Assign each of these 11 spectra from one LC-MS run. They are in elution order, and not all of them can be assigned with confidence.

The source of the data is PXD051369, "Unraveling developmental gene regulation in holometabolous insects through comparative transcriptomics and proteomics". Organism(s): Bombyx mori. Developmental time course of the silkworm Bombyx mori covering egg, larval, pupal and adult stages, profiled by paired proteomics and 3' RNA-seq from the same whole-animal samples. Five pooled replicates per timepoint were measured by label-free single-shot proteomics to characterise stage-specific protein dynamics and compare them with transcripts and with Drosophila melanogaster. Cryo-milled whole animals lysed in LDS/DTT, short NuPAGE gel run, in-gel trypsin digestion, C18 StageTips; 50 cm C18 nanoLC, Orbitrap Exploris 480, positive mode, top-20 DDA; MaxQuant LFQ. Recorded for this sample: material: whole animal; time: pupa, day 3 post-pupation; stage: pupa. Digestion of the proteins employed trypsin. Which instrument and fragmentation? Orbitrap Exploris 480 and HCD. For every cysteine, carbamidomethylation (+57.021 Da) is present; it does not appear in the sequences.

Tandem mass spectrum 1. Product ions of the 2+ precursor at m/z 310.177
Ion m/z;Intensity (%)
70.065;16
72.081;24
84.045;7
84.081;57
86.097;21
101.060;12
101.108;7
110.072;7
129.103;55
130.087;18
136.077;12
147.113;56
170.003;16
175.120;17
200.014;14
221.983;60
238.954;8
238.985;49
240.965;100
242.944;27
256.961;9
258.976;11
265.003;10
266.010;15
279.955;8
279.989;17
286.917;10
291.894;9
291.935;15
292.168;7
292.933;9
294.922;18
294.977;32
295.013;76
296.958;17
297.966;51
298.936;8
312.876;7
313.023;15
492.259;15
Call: unknown

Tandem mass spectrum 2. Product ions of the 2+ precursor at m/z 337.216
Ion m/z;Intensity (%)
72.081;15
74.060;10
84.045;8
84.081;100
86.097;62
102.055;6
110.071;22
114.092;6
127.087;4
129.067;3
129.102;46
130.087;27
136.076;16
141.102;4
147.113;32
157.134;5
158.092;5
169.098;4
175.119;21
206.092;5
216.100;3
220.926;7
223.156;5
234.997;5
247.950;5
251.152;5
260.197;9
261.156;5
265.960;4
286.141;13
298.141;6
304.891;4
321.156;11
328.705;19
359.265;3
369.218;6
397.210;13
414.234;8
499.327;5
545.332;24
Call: GASVVLK - 55%
Annotation: 147.113 -> y1+, 260.197 -> y2+, 359.265 -> y3+, 129.067 -> b2+, 216.100 -> b3+, 414.234 -> b5+, 129.102 -> y1-H2O+, 130.087 -> y1-NH3+, 328.705 -> precursor-NH3++, 72.081 -> imm. V, 84.081 -> imm. K-NH3, 86.097 -> imm. L/I

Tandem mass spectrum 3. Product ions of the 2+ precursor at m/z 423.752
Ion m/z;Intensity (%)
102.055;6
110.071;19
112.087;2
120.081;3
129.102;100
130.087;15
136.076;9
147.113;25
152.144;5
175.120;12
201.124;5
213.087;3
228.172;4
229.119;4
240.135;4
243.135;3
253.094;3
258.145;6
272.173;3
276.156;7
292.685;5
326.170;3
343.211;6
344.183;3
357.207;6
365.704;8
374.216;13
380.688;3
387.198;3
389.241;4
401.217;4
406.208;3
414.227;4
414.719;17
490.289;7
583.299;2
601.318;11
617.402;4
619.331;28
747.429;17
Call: no confident match

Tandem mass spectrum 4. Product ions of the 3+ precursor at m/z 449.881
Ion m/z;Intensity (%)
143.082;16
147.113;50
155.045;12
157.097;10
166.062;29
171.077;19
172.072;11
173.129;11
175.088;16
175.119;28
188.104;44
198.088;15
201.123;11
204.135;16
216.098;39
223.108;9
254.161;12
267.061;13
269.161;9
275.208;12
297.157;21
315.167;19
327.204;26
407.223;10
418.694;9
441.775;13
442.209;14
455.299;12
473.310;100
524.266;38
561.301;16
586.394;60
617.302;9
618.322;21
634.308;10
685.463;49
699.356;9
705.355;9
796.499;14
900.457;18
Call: NGEFPERGEQGK - 90%
Annotation: 147.113 -> y1+, 204.135 -> y2+, 900.457 -> y8+, 524.266 -> y9++, 617.302 -> y11++, 172.072 -> b2+, 315.167 -> y3-NH3+, 155.045 -> b2-NH3+

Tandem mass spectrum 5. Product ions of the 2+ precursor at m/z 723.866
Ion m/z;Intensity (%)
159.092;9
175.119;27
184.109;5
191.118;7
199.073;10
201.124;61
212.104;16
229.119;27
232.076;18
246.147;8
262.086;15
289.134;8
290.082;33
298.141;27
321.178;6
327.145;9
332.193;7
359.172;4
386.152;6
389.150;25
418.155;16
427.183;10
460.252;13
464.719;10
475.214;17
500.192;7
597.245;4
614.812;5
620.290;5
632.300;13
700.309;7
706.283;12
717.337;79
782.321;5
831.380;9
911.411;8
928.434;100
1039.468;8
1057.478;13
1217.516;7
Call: unassigned
Part of the spectrum fits: DLCEPNPCGANAK, 2+, precursor 723.31. Ions: 229.119 -> b2+, 332.193 -> y3+, 389.150 -> b3+, 460.252 -> y5+, 717.337 -> y7+, 831.380 -> y8+, 928.434 -> y9+, 1057.478 -> y10+

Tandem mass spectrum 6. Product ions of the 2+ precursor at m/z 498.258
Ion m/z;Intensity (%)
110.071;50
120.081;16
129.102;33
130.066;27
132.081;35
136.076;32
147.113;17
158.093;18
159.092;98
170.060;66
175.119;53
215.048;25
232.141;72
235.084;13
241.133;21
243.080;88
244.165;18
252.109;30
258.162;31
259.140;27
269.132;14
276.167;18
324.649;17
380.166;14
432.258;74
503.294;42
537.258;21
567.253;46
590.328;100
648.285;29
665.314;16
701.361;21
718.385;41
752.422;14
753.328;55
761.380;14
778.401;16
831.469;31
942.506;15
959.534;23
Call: unassigned

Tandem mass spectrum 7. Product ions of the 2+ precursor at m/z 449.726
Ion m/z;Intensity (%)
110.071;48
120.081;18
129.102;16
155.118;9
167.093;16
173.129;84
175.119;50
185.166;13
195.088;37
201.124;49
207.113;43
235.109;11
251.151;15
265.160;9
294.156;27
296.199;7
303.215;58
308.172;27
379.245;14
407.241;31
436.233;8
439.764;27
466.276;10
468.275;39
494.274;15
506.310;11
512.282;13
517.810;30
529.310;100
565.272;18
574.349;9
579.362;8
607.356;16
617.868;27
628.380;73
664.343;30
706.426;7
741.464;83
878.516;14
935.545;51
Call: SFVENFR - 70%
Annotation: 175.119 -> y1+, 436.233 -> y3+, 565.272 -> y4+, 664.343 -> y5+, 235.109 -> b2+, 207.113 -> a2+, 120.081 -> imm. F
Probably mixed in: LSIVGHLVPEKR, 3+, precursor 449.94. Ions: 201.124 -> b2+, 303.215 -> y2+, 529.310 -> y4+, 607.356 -> b6+, 628.380 -> y5+, 741.464 -> y6+, 935.545 -> y8+

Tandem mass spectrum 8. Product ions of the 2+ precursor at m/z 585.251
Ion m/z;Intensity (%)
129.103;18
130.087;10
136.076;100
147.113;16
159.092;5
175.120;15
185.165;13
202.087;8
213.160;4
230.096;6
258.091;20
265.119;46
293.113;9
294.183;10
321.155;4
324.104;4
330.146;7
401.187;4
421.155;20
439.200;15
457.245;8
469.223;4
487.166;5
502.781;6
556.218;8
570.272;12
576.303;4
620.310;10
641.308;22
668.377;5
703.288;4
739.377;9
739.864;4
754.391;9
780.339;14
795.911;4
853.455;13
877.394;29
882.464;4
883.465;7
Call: YEPCYYFK - 98%
Annotation: 147.113 -> y1+, 294.183 -> y2+, 457.245 -> y3+, 620.310 -> y4+, 780.339 -> y5+, 877.394 -> y6+, 439.200 -> y6++, 293.113 -> b2+, 129.103 -> y1-H2O+, 130.087 -> y1-NH3+, 265.119 -> a2+, 230.096 -> internal PC-CO, 258.091 -> internal PC, 324.104 -> internal CY, 421.155 -> internal PCY, 487.166 -> internal CYY, 136.076 -> imm. Y
Probably mixed in: VLSRPDANM[Oxidation]LATMYR, 3+, precursor 585.30. Ions: 175.120 -> y1+, 213.160 -> b2+, 469.223 -> y3+, 570.272 -> y4+, 641.308 -> y5+, 668.377 -> b6+, 754.391 -> y6+, 853.455 -> b8+

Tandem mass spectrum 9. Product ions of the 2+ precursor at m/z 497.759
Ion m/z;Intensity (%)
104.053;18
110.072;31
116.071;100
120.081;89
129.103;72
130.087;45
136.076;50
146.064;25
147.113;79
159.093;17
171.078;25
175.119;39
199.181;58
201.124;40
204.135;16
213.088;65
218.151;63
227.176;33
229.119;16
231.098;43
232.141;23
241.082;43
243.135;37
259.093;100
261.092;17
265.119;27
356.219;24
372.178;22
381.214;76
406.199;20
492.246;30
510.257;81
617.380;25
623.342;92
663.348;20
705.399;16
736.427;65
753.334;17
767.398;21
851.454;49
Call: EELYAELK - 40%
Annotation: 147.113 -> y1+, 623.342 -> y5+, 736.427 -> y6+, 259.093 -> b2+, 372.178 -> b3+, 129.103 -> y1-H2O+, 130.087 -> y1-NH3+, 241.082 -> b2-H2O+, 231.098 -> a2+, 406.199 -> internal ELY, 136.076 -> imm. Y

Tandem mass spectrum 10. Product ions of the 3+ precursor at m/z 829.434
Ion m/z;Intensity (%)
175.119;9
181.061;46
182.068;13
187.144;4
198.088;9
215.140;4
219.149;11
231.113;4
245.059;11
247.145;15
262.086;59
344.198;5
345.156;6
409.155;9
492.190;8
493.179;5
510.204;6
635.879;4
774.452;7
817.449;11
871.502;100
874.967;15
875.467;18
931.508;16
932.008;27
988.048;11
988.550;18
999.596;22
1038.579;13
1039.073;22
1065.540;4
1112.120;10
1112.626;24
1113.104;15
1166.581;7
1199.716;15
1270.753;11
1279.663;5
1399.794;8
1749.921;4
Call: unidentified

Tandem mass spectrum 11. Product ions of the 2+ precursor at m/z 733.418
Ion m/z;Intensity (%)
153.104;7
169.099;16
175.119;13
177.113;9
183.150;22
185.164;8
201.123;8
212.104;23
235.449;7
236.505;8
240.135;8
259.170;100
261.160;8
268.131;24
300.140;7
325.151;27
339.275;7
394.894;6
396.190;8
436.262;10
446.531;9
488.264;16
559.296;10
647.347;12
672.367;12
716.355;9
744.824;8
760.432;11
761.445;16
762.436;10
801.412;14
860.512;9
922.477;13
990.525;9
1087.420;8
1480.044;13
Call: no reliable match